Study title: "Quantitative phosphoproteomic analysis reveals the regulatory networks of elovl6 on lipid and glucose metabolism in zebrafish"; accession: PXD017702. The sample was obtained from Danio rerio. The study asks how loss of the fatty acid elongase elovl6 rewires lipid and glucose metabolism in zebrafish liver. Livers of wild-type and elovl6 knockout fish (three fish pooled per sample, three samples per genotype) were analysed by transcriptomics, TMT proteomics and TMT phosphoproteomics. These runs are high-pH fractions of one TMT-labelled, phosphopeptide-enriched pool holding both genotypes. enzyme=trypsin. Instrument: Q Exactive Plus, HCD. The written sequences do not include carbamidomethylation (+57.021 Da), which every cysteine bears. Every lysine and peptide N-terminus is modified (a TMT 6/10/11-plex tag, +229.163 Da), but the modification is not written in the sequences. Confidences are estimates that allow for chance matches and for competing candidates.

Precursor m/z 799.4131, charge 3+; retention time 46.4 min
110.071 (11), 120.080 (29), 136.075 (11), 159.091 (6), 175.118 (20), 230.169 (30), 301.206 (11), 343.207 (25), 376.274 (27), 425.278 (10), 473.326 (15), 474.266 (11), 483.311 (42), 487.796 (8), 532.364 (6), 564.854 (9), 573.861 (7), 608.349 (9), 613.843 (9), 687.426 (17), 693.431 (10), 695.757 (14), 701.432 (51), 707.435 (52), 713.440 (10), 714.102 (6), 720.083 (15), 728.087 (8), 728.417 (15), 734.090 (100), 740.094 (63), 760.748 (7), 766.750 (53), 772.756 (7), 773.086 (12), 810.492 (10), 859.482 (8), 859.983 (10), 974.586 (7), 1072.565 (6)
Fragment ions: 175.118 y1 | 343.207 y3 | 1072.565 y9 | 301.206 b1 | 474.266 b6++ | 608.349 y6-H3PO4 | 974.586 y9-H3PO4 | 487.796 y9-H3PO4++ | 859.482 y15-H3PO4++ | 483.311 b3-H3PO4 | 425.278 b6-H3PO4++ | 613.843 b9-H3PO4++ | 766.750 precursor-H3PO4+++ | 230.169 cleaved tag | 859.983 y15-H3PO4++ 13C
Best candidate: ALS[Phospho]PLRPLS[Phospho]PLRPVS[Phospho]PAR
Match probability: 90%
Modifications: phosphorylation on S3, phosphorylation on S9 and phosphorylation on S15
Theoretical neutral mass: 2395.2146 Da
Error: +1.2 ppm
Species: Danio rerio
Order taken from the database: L2-R6, P7-S9, P10-S15, P16-A17